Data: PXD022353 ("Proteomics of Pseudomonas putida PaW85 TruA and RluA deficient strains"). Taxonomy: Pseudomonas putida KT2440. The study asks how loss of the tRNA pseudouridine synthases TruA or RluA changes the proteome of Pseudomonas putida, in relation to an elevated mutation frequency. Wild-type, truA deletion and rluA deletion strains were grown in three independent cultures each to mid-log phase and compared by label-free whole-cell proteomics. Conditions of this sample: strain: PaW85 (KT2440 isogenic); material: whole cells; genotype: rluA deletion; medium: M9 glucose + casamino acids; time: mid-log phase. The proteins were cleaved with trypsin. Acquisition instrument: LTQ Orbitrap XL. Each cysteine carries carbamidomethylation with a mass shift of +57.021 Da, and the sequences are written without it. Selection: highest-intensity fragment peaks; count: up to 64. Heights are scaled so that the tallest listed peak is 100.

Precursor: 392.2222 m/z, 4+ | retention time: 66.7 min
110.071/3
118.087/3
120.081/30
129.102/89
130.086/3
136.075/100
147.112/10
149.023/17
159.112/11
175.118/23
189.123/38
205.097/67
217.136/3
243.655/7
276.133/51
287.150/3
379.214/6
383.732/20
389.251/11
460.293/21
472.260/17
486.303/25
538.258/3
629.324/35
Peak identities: 147.112 (y1) | 629.324 (y5) | 379.214 (y6^2+) | 472.260 (y8^2+) | 389.251 (b3) | 460.293 (b4) | 129.102 (y1-H2O) | 130.086 (y1-NH3) | 120.081 (immonium F) | 136.075 (immonium Y)
Interpretation: KFIAYSVKPEQQK
Certainty: confident
Precursor mass error: -1.0 ppm
Share of listed intensity explained: 54%
Backbone bonds with an ion: 6 of 12
Observed mass: 1564.860 Da